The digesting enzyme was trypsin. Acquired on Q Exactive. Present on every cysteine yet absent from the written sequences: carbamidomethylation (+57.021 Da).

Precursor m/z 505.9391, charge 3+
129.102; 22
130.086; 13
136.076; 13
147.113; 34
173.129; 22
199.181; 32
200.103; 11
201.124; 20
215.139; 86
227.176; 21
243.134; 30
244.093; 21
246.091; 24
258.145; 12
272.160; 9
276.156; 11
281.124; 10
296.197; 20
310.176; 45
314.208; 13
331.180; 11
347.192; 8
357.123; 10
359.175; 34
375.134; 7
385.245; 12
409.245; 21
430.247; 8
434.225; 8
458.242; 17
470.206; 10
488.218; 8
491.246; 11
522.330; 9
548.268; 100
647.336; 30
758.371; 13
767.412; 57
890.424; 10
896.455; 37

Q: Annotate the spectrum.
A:
147.113  y1 +K
276.156  y2 +E
347.192  y3 +A
434.225  y4 +S
491.246  y5 +G
548.268  y6 +G
647.336  y7 +V
890.424  y9 +DQ
227.176  b2 +IL
314.208  b3 +S
129.102  y1-H2O
130.086  y1-NH3
258.145  y2-H2O
758.371  y8-NH3
296.197  b3-H2O
199.181  a2
272.160  int SLA
385.245  int LSLA

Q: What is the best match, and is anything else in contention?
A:
1. ILSLAQDQVGGSAEK 99%
Further peaks fit a co-eluting peptide: IEGGMLVYK, 2+, precursor 505.27. Ions: b2 243.134, y2 310.176, y3 409.245, b5 488.218, y4 522.330, y7 767.412, y8 896.455